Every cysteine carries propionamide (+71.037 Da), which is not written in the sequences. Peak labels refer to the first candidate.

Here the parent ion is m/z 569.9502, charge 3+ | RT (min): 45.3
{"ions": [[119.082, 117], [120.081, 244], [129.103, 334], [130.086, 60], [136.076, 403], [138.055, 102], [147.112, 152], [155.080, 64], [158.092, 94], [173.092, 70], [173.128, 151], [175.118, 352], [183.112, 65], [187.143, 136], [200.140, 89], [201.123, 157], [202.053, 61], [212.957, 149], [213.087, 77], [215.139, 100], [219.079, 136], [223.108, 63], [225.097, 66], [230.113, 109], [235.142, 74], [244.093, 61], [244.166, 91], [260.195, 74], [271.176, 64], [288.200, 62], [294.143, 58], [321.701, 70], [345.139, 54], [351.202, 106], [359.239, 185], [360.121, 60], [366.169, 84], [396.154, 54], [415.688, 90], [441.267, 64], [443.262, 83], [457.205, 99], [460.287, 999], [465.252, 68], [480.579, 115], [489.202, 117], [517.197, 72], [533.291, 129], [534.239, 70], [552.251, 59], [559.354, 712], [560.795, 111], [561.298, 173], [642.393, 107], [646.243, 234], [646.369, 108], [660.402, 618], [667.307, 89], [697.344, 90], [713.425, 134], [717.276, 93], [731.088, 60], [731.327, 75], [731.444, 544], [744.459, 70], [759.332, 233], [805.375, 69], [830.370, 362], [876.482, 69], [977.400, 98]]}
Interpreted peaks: y1 +R 175.118, y2 +L 288.200, y3 +A 359.239, y4 +T 460.287, y5 +V 559.354, y6 +T 660.402, y7 +A 731.444, b4 517.197, b5 +E 646.243, b6 +I 759.332, b7 +A 830.370, b7^2 415.688, b8 +M[Oxidation] 977.400, b8^2 489.202, y1-17 158.092, y2-17 271.176, y4-17 443.262, y6-18 642.393, y6-18^2 321.701, y7-18 713.425, a2 223.108, internal-AT-18 155.080, internal-AT 173.092, internal-TV-28 173.128, internal-TV-18 183.112, internal-TV 201.123, internal-AM[Oxidation] 219.079, internal-SH 225.097, internal-HEE 396.154, Imm-Y 136.076
First choice: YSHEEIAM[Oxidation]ATVTALR, 99%
Elemental formula: C73H118N20O25S
Calculated monoisotopic mass: 1706.8298 Da
Share of listed intensity explained: 62%
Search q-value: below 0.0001
From protein: Fructose-bisphosphate aldolase (ALDOA, A0ABI0NJ70)
Position in protein: 325-339
Precursor neutral mass: 1706.829 Da
Order not fixed by the main ion series: Y1-E4

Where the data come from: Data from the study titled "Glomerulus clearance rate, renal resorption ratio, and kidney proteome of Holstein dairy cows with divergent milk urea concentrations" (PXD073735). The sample material stems from Bos taurus. The protease here was trypsin. MS/MS acquired on Q Exactive HF.